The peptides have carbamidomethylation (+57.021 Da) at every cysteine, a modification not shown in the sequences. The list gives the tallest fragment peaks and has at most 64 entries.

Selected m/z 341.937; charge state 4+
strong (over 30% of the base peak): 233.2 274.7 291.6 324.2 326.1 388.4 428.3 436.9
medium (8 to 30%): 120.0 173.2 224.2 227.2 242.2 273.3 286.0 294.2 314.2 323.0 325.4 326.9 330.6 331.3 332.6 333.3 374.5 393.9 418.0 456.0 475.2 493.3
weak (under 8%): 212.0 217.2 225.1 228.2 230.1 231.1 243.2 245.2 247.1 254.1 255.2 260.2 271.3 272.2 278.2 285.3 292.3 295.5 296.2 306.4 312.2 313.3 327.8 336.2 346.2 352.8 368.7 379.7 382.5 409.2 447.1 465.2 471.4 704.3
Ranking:
1. LMTFPNIVHHR, probability 0.99
Modified residues: none | Monoisotopic mass: 1363.7183 Da | Matched intensity: 47% | Backbone bonds with an ion: 8 of 10 | Protein: DNA-3-methyladenine glycosidase (NWMN_1559, A0A0H3K8Z2) | Protein's organism: Staphylococcus aureus | Precursor neutral mass: 1363.719 Da | Stretches of unproven order: V8-H9, H10-R11
Identified fragments:
120.0	imm. F
217.2	a2+
227.2	b2-H2O+
245.2	b2+
274.7	y4++
291.6	y7+++
294.2	y2-H2O+
312.2	y2+
331.3	y5++
346.2	b3+
374.5	y9+++
388.4	y6++
418.0	y10+++
436.9	y7++
475.2	b4-H2O+
493.3	b4+
704.3	b6+

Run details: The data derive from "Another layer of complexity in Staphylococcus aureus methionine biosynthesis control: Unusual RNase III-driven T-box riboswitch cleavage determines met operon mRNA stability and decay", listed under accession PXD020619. Organism of origin: Staphylococcus aureus subsp. aureus str. Newman. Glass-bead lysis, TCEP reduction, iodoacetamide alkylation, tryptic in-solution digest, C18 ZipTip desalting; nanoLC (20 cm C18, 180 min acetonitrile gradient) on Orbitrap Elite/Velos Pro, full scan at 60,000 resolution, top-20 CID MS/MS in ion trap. Sample conditions: strain: Newman; material: cells; medium: chemically defined medium without methionine; treatment: methionine addition after methionine deprivation; dose: 10 mM methionine; time: 240 min after methionine addition; method: Orbitrap Elite, label-free. Proteins were cut into peptides with trypsin. For these spectra the fragmentation method was CID. Expect fragment mass errors of up to 0.5 m/z.